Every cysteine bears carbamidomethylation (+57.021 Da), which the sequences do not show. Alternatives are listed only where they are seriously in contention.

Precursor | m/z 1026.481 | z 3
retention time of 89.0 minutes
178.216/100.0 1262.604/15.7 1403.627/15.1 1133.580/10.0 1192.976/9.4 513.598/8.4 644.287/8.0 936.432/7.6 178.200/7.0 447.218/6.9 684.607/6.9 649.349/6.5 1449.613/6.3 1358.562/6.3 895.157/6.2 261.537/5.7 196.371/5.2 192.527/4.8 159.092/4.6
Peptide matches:
* GLTPPASYNLDDDQAAWENELQK(gg)MTR (possible)
Observed mass: 3076.421 Da
Peak identities:
- 649.35: y4
- 1133.58: y8
- 1262.60: y9
- 1403.63: y23++
- 159.09: immonium W

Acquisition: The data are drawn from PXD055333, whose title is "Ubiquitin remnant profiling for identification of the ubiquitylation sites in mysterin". The specimen is from Homo sapiens. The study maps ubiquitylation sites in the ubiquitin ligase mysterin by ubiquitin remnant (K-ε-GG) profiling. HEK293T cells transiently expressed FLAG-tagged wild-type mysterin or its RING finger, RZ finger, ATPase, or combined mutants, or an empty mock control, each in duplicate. Sample details: strain: HEK293T; material: cells; genotype: mysterin RING finger mutant (H4014N) overexpression; extract: K-ε-GG ubiquitin remnant peptide enrichment. The protease used was trypsin. Run on Orbitrap Fusion Lumos, fragmented with HCD.